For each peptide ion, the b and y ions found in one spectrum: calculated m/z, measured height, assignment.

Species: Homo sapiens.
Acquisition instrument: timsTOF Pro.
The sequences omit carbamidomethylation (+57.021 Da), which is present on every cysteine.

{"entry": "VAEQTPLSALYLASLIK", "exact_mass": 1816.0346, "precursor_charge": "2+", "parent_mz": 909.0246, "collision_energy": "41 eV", "peak_mz": [1389.835,1288.787,1286.699,1078.651,1010.552,991.619,807.497,644.434,626.314,531.350,529.262,460.313,428.214,300.155], "abundance": [20,78,73,69,65,49,89,43,72,47,100,89,68,71], "label": ["y(13)","y(12)","b(12)","y(10)","b(10)","y(9)","y(7)","y(6)","b(6)","y(5)","b(5)","y(4)","b(4)","b(3)"]}

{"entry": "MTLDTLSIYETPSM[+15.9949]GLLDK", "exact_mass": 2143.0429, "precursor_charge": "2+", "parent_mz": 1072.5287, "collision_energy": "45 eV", "peak_mz": [1469.719,1269.603,1268.608,1106.540,977.497,876.450,779.397,762.370,675.338,545.329,262.140], "abundance": [7,32,27,54,41,100,35,46,47,53,54], "label": ["y(13)","y(11)","b(11)","y(10)","y(9)","y(8)","y(7)","b(7)","b(6)","y(5)","y(2)"]}

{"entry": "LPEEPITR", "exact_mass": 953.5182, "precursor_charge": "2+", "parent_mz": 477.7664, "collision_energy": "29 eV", "peak_mz": [841.441,744.389,679.366,615.346,486.303,340.187], "abundance": [68,40,15,28,100,21], "label": ["y(7)","y(6)","b(6)","y(5)","y(4)","b(3)"]}

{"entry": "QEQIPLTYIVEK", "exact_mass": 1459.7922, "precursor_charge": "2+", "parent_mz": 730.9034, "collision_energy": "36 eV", "peak_mz": [1332.741,1203.698,1075.640,973.499,962.556,865.503,752.419,651.371,499.251,488.308,386.167,375.224,276.155,258.108], "abundance": [26,46,50,36,100,40,19,24,28,26,88,38,48,31], "label": ["y(11)","y(10)","y(9)","b(8)","y(8)","y(7)","y(6)","y(5)","b(4)","y(4)","b(3)","y(3)","y(2)","b(2)"]}

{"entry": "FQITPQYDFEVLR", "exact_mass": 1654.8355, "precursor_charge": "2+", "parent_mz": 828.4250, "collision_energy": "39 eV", "peak_mz": [1508.774,1380.716,1267.632,1166.584,1069.531,941.473,878.441,715.377,663.382,516.314,490.266,389.218,387.271,276.134], "abundance": [31,50,18,97,84,31,36,41,82,52,71,52,65,100], "label": ["y(12)","y(11)","y(10)","y(9)","y(8)","y(7)","b(7)","b(6)","y(5)","y(4)","b(4)","b(3)","y(3)","b(2)"]}

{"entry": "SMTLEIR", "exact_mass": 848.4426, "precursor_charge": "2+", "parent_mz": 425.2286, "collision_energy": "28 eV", "peak_mz": [762.418,631.377,530.330,417.246,288.203], "abundance": [42,100,70,21,17], "label": ["y(6)","y(5)","y(4)","y(3)","y(2)"]}

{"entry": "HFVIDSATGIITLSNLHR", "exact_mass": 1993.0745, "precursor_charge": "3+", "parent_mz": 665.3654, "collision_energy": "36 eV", "peak_mz": [1154.620,1066.637,1041.536,953.553,928.452,871.431,840.469,770.383,739.421,628.338,626.337,612.314,539.305,521.272,497.287,420.738,384.203,350.177,285.135], "abundance": [25,14,29,36,38,44,100,27,25,17,56,34,44,53,17,40,37,33,51], "label": ["b(11)","y(9)","b(10)","y(8)","b(9)","b(8)","y(7)","b(7)","y(6)","b(12) 2+","y(5)","b(5)","y(4)","b(10) 2+","b(4)","y(7) 2+","b(3)","b(6) 2+","b(2)"]}

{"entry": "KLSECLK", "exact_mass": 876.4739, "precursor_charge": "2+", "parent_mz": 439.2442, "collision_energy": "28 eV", "peak_mz": [749.386,731.376,636.302,618.292,549.270,458.261,420.228], "abundance": [95,41,52,44,100,48,61], "label": ["y(6)","b(6)","y(5)","b(5)","y(4)","b(4)","y(3)"]}